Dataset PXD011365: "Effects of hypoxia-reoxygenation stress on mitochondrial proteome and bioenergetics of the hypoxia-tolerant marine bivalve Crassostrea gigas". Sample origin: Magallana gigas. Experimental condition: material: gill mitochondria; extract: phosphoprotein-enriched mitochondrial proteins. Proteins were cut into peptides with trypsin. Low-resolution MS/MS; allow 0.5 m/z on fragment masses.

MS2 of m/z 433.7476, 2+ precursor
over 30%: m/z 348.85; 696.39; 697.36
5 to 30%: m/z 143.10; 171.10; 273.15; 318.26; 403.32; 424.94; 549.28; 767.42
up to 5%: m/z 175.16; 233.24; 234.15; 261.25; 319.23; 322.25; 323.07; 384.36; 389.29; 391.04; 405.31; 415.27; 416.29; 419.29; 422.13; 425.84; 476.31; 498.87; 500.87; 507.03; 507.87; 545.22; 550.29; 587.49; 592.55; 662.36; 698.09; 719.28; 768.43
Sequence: VAFINFR
Certainty: 99%
Modifications: none
Molecular formula: C42H63N11O9
Monoisotopic mass: 865.4810 Da
Precursor error: -0.4 ppm
Matched intensity: 86%
Backbone bonds with an ion: 4 of 6
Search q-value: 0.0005
Residues the ladder does not order: I4-N5, F6-R7
Annotated peaks:
m/z 143.10: a2
m/z 171.10: b2
m/z 318.26: b3
m/z 322.25: y2
m/z 348.85: y5^2
m/z 384.36: y6^2
m/z 403.32: a4
m/z 419.29: y3-NH3
m/z 424.94: precursor-H2O^2
m/z 549.28: y4
m/z 550.29: y4 isotope
m/z 696.39: y5
m/z 697.36: y5 isotope
m/z 767.42: y6
m/z 768.43: y6 isotope